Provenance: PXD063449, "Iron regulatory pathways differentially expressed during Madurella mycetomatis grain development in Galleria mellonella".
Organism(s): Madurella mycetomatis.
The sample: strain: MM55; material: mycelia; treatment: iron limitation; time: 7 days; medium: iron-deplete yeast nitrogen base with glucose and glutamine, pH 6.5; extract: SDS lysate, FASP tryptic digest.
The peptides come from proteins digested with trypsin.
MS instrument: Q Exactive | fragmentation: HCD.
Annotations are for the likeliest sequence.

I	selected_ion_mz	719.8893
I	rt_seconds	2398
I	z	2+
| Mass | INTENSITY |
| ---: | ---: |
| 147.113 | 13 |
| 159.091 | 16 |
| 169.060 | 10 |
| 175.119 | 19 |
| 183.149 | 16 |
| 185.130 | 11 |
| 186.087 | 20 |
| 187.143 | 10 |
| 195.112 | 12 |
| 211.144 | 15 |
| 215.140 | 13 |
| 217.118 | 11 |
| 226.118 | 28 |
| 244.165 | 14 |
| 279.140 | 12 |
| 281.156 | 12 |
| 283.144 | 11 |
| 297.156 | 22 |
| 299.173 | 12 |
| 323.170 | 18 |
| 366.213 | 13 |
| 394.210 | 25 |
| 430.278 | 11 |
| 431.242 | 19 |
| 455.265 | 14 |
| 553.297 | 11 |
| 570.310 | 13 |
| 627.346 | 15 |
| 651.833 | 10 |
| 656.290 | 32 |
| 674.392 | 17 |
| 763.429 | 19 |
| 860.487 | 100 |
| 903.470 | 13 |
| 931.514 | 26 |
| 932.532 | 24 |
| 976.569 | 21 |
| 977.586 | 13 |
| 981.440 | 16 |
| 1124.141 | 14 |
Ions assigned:
mz,ion
147.113,y1
169.060,b2-NH3
186.087,b2
283.144,b3
297.156,internal PQA
323.170,internal PPQ
394.210,internal PPQA
455.265,internal PPLF
553.297,y5
570.310,y11-NH3++
627.346,y12++
763.429,y7
860.487,y8
931.514,y9
Candidates, best first:
1. ANPPQAPPLFTGTK | 99%
PTMs: none
Formula: C66H103N17O19
Monoisotopic mass: 1437.7616 Da
Mass error: +1.7 ppm
Matched intensity: 44%
Cleavages seen: 7 of 13
Protein: Saccharolysin (MMYC01_204941, A0A175W1E2)
Residues: 5-18
Observed mass: 1437.764 Da